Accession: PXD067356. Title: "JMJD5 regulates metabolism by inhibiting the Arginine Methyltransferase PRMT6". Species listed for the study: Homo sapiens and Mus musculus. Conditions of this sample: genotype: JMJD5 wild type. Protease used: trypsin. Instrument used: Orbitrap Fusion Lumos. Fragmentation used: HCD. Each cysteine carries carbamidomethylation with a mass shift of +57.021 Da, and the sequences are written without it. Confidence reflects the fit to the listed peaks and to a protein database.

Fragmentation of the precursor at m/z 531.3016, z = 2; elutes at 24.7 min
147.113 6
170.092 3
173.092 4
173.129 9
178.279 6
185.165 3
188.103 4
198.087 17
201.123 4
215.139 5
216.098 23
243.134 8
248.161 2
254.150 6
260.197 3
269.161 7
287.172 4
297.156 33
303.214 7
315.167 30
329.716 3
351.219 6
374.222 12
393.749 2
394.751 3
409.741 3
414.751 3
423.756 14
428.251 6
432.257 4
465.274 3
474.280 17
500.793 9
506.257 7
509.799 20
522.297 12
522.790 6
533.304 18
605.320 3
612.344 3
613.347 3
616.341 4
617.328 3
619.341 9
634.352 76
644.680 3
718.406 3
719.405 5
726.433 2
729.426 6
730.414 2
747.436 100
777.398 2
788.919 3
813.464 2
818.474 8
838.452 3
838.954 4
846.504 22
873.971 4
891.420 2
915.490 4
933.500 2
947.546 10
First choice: [Carbamyl]-ATVLTTERK
Match confidence: 0.90
PTMs: carbamylation on the N-terminus | Error: +0.9 ppm | Explained intensity: 75%
Assigned peaks: y1 = 147.113, int. TV-CO = 173.129, a2 = 188.103, b2-H2O = 198.087, int. TV = 201.123, int. LT = 215.139, b2 = 216.098, a3 = 287.172, b3-H2O = 297.156, y2 = 303.214, b3 = 315.167, y6^2+ = 374.222, y7-H2O^2+ = 414.751, y7^2+ = 423.756, b4 = 428.251, y3 = 432.257, y8-H2O^2+ = 465.274, y8^2+ = 474.280, precursor-H2O^2+ = 522.297, precursor-NH3^2+ = 522.790, y4 = 533.304, y5-H2O = 616.341, y5-NH3 = 617.328, y5 = 634.352, y6-H2O = 729.426, y6-NH3 = 730.414, y6 = 747.436, y7 = 846.504, b8 = 915.490, y8 = 947.546